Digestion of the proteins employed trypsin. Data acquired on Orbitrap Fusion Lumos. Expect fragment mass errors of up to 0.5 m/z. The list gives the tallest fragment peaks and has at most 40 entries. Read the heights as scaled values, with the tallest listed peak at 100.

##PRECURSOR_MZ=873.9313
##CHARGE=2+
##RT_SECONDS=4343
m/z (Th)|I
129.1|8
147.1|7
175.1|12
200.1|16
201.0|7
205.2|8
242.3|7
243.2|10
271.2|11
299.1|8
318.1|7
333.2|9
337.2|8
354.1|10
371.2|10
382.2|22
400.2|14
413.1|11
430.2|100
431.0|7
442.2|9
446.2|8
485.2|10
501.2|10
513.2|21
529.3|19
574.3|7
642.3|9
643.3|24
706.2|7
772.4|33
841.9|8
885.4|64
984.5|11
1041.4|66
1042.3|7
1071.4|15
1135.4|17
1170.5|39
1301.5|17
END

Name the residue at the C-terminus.
R, that is, arginine.

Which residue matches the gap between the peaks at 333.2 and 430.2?
A gap of 97.0 fits proline (P), residue mass 97.1.

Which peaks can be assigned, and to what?
y4	430.2
y10	1041.4
y8	885.4
y11	1170.5
y7	772.4
y6	643.3
y5	529.3
y12	1301.5
y1	175.1
y4-NH3	413.1
a4	271.2
y9	984.5
y12-H2O++	642.3
y3	333.2
b4	299.1
b5	446.2
b2	129.1
y10 isotope	1042.3
b7	706.2
y4 isotope	431.0
b3	242.3

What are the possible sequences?
AGLGM(ox)MEGVLENVPSAR - fairly high, 95%

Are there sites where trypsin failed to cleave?
Missed sites: 0.